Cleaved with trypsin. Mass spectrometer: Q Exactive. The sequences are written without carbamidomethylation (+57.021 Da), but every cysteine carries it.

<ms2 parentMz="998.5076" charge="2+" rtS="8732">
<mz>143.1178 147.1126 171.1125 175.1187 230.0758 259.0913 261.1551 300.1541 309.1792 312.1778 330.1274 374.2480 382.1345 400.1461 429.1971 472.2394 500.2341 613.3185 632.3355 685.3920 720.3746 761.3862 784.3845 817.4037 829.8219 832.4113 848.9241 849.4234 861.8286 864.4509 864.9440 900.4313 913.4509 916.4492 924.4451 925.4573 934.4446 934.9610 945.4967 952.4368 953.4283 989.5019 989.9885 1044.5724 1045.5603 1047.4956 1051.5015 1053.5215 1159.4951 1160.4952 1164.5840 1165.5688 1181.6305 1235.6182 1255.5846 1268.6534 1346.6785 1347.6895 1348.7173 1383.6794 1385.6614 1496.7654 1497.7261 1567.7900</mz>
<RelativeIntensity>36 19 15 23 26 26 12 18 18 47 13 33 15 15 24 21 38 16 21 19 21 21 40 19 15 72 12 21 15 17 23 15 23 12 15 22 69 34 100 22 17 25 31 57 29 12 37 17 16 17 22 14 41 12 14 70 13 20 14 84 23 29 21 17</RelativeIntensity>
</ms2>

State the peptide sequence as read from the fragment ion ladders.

The neutral mass of the precursor (m/z 998.5076, 2+) is 1995.001 Da.

y ions in order from the C-terminus, measured from water plus a proton (19.018):
y1 147.1126: +128.0948 = K
y3 374.2480: +227.1354 = tentatively A + R, or L/I + N, or Q + V, order unknown
y5 632.3355: +258.0875 = a mass that would fit E + E
y6 761.3862: +129.0507 = E
y7 832.4113: +71.0251 = A
y8 945.4967: +113.0854 = L/I
y9 1044.5724: +99.0757 = V
y10 1181.6305: +137.0581 = H
y11 1268.6534: +87.0229 = S
y12 1383.6794: +115.0260 = D
y13 1496.7654: +113.0860 = L/I
y14 1567.7900: +71.0246 = A
MH+ - last y ion: 428.22 = a gap, left open

b series | from N-terminus | start H+ (1.007):
b2 171.1125: +170.1052 = tentatively A + V, or G + L/I, order unknown
b3 300.1541: +129.0416 = E
b4 429.1971: +129.0430 = E
b5 500.2341: +71.0370 = A
b6 613.3185: +113.0844 = L/I
b ion 952.4368: +339.1183 = a gap, left open
b ion 1051.5015: +99.0647 = V
b ion 1164.5840: +113.0825 = L/I
b ion 1235.6182: +71.0342 = A

Partial sequence: [170.1052 Da]EEALDSHVLAE[258.0875 Da][227.1354 Da]K. Any L could be I.

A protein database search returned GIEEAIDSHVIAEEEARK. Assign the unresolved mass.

Gap 170.1052 -> GI (170.106)
Gap 258.0875 -> EE (258.085)
Gap 227.1354 -> AR (227.138)
Its calculated mass is 1994.991 Da, and the precursor gives 1995.001.

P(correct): 0.99
What each peak is: y8+ = 945.4967, y12+ = 1383.6794, y7+ = 832.4113, y11+ = 1268.6534, y9+ = 1044.5724, y10+ = 1181.6305, b5+ = 500.2341, b10+ = 1051.5015, a2+ = 143.1178, y3+ = 374.2480, parent-NH3++ = 989.9885, y13+ = 1496.7654, EE internal = 259.0913, parent-H2O++ = 989.5019, b4+ = 429.1971, y16++ = 913.4509, b17++ = 925.4573, b11+ = 1164.5840, b9+ = 952.4368, y15++ 13C = 849.4234, y5+ = 632.3355, a5+ = 472.2394, y6+ = 761.3862, y1+ = 147.1126, b3+ = 300.1541, y14+ = 1567.7900, b6+ = 613.3185, a9+ = 924.4451, b2+ = 171.1125, EEA internal = 330.1274, y15++ = 848.9241, b17-H2O++ = 916.4492, b12+ = 1235.6182